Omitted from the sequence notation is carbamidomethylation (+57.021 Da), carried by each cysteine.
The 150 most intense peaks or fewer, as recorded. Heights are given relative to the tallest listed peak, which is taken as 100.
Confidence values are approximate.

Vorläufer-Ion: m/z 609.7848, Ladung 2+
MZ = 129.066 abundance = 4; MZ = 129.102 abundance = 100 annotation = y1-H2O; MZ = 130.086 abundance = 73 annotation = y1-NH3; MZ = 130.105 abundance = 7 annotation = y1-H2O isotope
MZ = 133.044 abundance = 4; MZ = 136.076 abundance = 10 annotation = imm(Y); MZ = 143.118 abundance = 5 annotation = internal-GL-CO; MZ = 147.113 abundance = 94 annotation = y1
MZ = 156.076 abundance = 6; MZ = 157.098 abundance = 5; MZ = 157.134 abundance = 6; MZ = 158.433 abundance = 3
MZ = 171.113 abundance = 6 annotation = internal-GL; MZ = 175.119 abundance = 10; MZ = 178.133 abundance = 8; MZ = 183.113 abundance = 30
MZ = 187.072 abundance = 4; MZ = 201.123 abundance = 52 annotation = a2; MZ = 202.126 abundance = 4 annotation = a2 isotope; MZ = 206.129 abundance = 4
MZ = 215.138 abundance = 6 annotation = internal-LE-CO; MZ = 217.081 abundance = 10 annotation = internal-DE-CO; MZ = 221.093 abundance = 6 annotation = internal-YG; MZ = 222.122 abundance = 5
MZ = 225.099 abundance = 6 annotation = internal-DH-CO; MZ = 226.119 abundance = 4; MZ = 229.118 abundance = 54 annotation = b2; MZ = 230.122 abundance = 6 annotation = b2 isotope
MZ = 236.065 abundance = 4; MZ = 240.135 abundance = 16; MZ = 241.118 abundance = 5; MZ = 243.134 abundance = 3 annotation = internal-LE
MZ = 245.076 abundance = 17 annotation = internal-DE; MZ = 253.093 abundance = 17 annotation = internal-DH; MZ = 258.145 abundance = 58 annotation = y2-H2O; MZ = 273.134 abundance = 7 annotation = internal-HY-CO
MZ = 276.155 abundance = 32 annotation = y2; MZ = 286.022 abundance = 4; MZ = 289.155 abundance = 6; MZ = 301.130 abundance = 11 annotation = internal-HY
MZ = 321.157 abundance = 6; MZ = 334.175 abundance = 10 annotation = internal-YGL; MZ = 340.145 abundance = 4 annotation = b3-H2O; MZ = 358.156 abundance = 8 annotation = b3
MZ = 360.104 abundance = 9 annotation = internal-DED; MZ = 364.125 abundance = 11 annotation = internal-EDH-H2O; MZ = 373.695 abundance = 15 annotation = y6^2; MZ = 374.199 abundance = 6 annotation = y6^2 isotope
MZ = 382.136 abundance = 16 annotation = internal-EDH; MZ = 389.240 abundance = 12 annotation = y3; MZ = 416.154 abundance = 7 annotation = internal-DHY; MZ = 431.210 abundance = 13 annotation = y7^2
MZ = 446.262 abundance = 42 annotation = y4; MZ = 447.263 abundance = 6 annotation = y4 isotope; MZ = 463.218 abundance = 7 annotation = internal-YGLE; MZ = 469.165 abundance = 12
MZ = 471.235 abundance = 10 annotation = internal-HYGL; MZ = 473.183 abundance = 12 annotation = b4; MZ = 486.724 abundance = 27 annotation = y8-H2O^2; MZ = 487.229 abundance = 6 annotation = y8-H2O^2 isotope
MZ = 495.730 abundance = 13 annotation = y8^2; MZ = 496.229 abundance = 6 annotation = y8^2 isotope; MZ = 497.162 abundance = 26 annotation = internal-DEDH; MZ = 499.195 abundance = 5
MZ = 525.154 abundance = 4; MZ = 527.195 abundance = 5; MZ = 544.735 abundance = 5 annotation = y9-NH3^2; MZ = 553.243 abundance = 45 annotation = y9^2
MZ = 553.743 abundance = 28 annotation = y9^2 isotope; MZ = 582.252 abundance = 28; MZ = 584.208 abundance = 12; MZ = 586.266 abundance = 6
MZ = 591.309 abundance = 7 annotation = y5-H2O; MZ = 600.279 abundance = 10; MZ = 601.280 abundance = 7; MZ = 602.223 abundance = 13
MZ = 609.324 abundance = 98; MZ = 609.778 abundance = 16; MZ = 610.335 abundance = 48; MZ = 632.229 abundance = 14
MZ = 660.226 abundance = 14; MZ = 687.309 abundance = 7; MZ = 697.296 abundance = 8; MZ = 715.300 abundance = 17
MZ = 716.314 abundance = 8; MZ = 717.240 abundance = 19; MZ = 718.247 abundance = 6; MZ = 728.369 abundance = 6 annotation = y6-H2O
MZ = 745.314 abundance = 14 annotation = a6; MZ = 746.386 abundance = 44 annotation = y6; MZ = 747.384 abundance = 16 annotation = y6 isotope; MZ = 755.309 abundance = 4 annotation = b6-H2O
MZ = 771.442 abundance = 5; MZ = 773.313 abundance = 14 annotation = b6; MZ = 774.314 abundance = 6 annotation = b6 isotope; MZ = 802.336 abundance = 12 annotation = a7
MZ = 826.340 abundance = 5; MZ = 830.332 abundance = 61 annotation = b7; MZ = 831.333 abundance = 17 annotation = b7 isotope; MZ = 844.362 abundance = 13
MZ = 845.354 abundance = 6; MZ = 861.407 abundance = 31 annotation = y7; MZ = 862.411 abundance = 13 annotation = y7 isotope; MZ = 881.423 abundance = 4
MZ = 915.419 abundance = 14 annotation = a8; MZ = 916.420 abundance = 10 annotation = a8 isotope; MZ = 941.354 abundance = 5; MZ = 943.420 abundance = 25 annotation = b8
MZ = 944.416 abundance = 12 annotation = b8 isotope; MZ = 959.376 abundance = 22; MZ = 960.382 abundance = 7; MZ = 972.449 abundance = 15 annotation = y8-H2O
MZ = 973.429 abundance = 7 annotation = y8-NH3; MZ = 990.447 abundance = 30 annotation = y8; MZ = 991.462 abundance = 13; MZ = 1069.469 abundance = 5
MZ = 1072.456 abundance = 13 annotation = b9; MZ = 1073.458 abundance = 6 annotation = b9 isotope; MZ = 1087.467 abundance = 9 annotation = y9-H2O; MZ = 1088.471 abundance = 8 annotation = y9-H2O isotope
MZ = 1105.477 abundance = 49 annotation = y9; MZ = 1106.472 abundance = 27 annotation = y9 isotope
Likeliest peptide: LDEDHYGLEK (confidence 99%)
Mods: none
Chemical formula: C53H79N13O20
Calculated monoisotopic mass: 1217.5564 Da
Cleavages seen: 8 of 9
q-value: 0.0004
Protein: Lon protease (lon, Q1LM64)
Location: 322-331
Specificity: one end was not made by the enzyme

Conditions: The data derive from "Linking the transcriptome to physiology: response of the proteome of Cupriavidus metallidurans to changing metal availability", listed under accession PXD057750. organism=Cupriavidus metallidurans CH34. Recorded for this sample: medium: Tris-buffered mineral salt medium with sodium gluconate. Proteolysis: trypsin. Instrument: Orbitrap Exploris 480 (fragmentation by HCD).